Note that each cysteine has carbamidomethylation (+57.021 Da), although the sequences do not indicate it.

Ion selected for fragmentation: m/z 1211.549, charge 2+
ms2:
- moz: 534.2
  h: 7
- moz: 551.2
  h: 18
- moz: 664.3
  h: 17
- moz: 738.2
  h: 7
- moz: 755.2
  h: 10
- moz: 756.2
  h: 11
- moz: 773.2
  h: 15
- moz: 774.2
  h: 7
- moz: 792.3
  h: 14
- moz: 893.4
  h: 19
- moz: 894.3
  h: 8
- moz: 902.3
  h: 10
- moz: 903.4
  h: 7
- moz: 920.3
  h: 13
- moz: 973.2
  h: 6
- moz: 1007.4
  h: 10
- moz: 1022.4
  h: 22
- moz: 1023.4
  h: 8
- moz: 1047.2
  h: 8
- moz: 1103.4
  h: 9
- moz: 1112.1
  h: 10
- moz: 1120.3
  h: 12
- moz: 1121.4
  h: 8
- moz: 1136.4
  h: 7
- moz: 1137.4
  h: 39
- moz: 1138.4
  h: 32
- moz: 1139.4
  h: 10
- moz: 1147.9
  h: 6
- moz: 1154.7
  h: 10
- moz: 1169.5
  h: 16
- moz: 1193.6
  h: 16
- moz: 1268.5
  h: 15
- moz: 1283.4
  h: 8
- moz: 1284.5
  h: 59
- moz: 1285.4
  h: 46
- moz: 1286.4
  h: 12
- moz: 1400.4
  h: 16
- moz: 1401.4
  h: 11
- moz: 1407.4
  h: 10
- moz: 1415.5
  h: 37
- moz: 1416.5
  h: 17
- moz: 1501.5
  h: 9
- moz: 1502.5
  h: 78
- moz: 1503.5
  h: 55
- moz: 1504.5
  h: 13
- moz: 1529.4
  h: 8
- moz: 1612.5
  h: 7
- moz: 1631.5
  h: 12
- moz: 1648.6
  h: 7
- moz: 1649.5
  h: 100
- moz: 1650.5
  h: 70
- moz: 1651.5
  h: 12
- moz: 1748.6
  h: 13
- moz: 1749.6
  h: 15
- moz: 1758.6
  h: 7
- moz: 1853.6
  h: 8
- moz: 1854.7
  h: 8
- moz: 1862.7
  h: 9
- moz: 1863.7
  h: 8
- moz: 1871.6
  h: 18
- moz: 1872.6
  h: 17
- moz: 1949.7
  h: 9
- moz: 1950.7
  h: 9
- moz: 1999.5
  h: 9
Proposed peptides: {"AGAEGSSNVFSMFDQ(deam)TQIQEFK": "98%"}
Modifications: deamidation on Q15
Bonds covered: 16 of 21
Neutral mass: 2421.083 Da
Fragment ions: 534.2 [y4-17]; 551.2 [y4]; 664.3 [y5]; 755.2 [b9-18]; 756.2 [b9-17]; 773.2 [b9]; 792.3 [y6]; 893.4 [y7]; 894.3 [y7 isotope]; 902.3 [b10-18]; 920.3 [b10]; 1007.4 [b11]; 1022.4 [y8]; 1023.4 [y8 isotope]; 1047.2 [y18^2+]; 1112.1 [y19^2+]; 1120.3 [b12-18]; 1137.4 [y9]; 1147.9 [y20^2+]; 1268.5 [b13-17]; 1284.5 [y10]; 1400.4 [b14]; 1401.4 [b14 isotope]; 1415.5 [y11]; 1416.5 [y11 isotope]; 1501.5 [a15]; 1502.5 [y12]; 1503.5 [y12 isotope]; 1529.4 [b15]; 1612.5 [b16-18]; 1649.5 [y13]; 1650.5 [y13 isotope]; 1748.6 [y14]; 1749.6 [y14 isotope]; 1758.6 [b17]; 1853.6 [b18-18]; 1862.7 [y15]; 1863.7 [y15 isotope]; 1871.6 [b18]; 1872.6 [b18 isotope]; 1949.7 [y16]; 1950.7 [y16 isotope]

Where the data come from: Proteins were digested with trypsin. Ions fragmented via CID. Low-resolution MS/MS; allow 0.5 m/z on fragment masses.